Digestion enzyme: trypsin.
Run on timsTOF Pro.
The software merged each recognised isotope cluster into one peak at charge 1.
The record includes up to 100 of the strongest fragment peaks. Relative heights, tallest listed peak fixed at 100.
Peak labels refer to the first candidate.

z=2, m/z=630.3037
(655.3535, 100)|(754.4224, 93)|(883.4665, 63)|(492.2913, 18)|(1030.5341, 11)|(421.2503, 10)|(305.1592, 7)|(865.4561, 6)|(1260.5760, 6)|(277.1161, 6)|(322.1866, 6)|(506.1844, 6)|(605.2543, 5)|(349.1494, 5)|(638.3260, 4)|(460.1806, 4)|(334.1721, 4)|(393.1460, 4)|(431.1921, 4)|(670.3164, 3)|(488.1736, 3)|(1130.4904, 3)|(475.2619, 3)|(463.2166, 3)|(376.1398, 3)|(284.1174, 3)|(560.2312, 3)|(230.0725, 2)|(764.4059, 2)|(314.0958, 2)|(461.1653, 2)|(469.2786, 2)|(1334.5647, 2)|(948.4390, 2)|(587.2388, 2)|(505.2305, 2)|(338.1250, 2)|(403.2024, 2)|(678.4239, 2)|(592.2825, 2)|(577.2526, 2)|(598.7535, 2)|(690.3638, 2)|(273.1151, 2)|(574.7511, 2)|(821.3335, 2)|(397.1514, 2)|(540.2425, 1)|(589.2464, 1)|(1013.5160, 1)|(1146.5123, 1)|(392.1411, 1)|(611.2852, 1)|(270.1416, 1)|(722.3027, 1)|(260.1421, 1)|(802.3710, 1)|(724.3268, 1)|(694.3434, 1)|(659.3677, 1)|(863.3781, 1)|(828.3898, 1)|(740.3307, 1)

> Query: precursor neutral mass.
1258.593 Da [(m/z − 1.00728) × 2].

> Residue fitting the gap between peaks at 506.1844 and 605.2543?
Measured gap 99.0699 versus residue mass 99.0684: a match to valine (V).

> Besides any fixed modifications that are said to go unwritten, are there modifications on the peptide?
No, there is none to report.

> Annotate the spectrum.
322.1866 is y2; 421.2503 is y3; 492.2913 is y4; 655.3535 is y5; 754.4224 is y6; 883.4665 is y7; 1030.5341 is y8; 506.1844 is b5; 605.2543 is b6; 305.1592 is y2-17; 475.2619 is y4-17; 638.3260 is y5-17; 865.4561 is y7-18; 488.1736 is b5-18; 587.2388 is b6-18; 277.1161 is internal FE; 334.1721 is internal VYA; 392.1411 is internal DFE; 463.2166 is internal EVYA

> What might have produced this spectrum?
GGDFEVYAVFR
P(correct): 0.99
Lower-ranked matches: nothing close

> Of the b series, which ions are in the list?
b5 and b6.

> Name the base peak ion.
Identity of m/z 655.3535: y5 - the last 5 residues (YAVFR), charge 1+.

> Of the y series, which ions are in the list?
y2, y3, y4, y5, y6, y7 and y8.

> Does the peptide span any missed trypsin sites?
The peptide contains none.